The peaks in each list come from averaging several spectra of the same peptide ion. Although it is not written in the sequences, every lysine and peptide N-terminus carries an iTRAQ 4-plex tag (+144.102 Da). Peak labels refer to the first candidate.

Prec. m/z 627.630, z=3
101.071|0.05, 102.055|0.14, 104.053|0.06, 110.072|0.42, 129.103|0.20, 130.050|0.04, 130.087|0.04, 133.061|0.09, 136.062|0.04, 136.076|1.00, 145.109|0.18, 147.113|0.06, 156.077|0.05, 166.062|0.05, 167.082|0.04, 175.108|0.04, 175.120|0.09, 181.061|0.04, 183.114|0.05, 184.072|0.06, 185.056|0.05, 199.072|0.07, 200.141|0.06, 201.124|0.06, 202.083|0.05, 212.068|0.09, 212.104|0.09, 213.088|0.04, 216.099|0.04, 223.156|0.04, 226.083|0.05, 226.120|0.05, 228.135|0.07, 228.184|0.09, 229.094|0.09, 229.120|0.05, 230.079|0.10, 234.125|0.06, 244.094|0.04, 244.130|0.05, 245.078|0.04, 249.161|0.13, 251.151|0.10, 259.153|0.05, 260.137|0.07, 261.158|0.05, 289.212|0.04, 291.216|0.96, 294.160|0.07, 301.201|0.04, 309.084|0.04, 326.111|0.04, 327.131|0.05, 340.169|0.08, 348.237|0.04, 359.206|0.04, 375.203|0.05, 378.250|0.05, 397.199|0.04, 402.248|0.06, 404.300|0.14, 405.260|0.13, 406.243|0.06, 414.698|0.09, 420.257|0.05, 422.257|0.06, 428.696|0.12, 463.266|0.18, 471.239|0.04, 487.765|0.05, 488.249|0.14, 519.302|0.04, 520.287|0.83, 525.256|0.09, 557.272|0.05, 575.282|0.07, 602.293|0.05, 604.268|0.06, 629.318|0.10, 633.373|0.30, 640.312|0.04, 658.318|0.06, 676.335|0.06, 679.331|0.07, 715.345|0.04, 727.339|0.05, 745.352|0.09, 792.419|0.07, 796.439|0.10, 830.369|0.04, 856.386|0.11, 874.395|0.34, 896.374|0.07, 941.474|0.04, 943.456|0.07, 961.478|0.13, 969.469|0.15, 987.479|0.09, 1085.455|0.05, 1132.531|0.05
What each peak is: y1+ 291.216; y2+ 406.243; y3+ 463.266; y4+ 520.287; y5+ 633.373; y6+ 796.439; b1+ 260.137; b2+ 359.206; b3+ 488.249; b4+ 575.282; b5+ 676.335; b8+ 1085.455; b4-H2O+ 557.272; b5-H2O+ 658.318; b6-H3PO4+ 745.352; b7-H3PO4+ 874.395; b8-H3PO4+ 987.479; int(VE-CO) 201.124; int(IGG) 228.135; int(VE) 229.120; int(GGD) 230.079; immonium E 102.055; immonium Y 136.076; tag ion 145.109
Top candidate: DVESTS[Phospho]ELYIGGDK, probability 90% or DVEST[Phospho]SELYIGGDK, probability 5%
The doubt is over which residue is modified.
Modified residues: phosphorylation on S6; Elemental formula: C72[13C]6H126N17[15N]2O32P; Calculated mass: 1879.8696 Da; Intensity explained: 49%

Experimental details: The biological material was derived from Plasmodium falciparum. Which fragmentation method? HCD.